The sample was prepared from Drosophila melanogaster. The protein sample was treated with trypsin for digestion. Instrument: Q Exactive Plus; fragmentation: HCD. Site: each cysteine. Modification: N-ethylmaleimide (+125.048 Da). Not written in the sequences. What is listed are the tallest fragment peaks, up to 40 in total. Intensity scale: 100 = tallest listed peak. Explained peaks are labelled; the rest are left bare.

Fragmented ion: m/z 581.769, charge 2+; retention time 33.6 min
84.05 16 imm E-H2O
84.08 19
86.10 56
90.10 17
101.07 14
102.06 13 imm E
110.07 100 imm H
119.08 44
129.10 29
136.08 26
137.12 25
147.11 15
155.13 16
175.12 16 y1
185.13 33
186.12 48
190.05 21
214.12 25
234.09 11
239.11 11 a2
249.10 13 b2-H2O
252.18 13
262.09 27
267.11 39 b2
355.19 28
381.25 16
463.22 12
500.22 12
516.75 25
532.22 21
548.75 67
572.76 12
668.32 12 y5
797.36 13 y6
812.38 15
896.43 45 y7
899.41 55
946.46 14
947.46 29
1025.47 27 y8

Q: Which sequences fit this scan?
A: HQ[+0.9840]VECPAPR (99%)

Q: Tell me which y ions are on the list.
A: y1, y5, y6, y7 and y8.

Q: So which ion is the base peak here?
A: The peak at m/z 110.07 is the ion imm H, which here means the immonium ion of histidine.

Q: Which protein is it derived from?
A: Lysine--tRNA ligase (Aats-lys-RC, G7H7Z0), residues 446 to 454 (other genes whose proteins hold it: 1).